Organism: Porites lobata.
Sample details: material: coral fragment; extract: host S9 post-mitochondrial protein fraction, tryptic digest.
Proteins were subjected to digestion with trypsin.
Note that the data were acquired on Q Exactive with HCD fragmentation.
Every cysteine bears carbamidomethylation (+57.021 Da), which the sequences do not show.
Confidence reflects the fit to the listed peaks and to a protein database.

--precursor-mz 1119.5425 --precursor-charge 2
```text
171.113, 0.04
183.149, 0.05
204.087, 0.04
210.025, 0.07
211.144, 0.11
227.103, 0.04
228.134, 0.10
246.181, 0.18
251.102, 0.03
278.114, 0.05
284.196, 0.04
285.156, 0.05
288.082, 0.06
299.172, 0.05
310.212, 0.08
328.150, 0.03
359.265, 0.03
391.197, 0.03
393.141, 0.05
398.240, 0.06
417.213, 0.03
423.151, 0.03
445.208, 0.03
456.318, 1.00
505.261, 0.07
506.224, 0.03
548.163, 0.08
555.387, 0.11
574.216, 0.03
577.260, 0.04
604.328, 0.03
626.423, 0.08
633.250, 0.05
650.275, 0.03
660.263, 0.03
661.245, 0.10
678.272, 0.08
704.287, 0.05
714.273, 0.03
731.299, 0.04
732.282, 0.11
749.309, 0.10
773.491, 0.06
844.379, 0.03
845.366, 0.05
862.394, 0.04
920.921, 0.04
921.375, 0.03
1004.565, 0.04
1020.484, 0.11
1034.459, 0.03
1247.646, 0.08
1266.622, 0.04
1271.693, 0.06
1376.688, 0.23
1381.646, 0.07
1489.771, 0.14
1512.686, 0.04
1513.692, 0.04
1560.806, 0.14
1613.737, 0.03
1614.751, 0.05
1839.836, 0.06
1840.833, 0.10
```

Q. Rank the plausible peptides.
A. GDDYNLAIEQDCAFAVPIVK (prob. 0.99)

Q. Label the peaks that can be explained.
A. {"y4+": 456.318, "y12+": 1376.688, "y2+": 246.181, "y14+": 1560.806, "y13+": 1489.771, "int(PI)": 211.144, "b7-NH3+": 732.282, "y5+": 555.387, "b6-NH3+": 661.245, "b7+": 749.309, "int(NL)": 228.134, "int(VPI)": 310.212, "y6+": 626.423, "y11+": 1247.646, "b6+": 678.272, "b5-NH3+": 548.163, "b3+": 288.082, "y7+": 773.491, "int(PI-CO)": 183.149, "int(DYN)": 393.141, "int(YN)": 278.114, "int(NLA)": 299.172, "b8-NH3+": 845.366, "b8+": 862.394, "int(AV)": 171.113, "y9+": 1004.565, "b7-H2O+": 731.299, "int(DYNL)": 506.224, "int(YNL)": 391.197, "a6+": 650.275, "b6-H2O+": 660.263, "b8-H2O+": 844.379, "y3+": 359.265}